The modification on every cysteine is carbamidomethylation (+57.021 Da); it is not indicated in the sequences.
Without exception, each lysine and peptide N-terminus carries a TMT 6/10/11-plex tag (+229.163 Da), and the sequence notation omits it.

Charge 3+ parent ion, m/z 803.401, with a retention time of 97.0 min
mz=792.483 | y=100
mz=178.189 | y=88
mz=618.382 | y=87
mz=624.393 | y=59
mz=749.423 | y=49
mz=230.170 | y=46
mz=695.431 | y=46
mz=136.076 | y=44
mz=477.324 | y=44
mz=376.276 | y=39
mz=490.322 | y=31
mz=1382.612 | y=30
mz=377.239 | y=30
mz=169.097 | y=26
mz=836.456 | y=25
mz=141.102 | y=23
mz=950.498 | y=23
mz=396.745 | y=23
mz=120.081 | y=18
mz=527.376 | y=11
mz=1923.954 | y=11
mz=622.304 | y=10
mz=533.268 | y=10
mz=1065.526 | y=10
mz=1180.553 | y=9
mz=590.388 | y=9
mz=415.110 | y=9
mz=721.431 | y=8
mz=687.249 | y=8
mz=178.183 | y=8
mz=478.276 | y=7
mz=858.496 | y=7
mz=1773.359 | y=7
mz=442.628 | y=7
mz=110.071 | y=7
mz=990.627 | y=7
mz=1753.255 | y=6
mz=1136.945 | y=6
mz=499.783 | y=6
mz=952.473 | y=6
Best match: FLQMSNDDSDAYPAFTK
Match confidence: 0.99
PTMs: only the fixed ones; Chemical formula: C102[13C]8H164N22[15N]2O34S; Calculated mass: 2407.1772 Da; Explained intensity: 79%; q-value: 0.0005; From protein: 2-oxoglutarate dehydrogenase-like, mitochondrial (OGDHL, Q9ULD0); Measured neutral mass: 2407.181 Da
Peak annotations: {"y1": 376.276, "y2": 477.324, "y3": 624.393, "y4": 695.431, "y5": 792.483, "y5^2+": 396.745, "y6^2+": 478.276, "b1": 377.239, "b2": 490.322, "b3": 618.382, "b4": 749.423, "b5": 836.456, "b6": 950.498, "b7": 1065.526, "b8": 1180.553, "b10": 1382.612, "a3": 590.388, "a4": 721.431, "int PA-CO": 141.102, "int PA": 169.097, "immonium F": 120.081, "immonium Y": 136.076, "whole tag": 230.170}

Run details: The sample originates from Homo sapiens. Proteolytic enzyme: trypsin. Peptides were fragmented with HCD and the spectra were recorded on Q Exactive.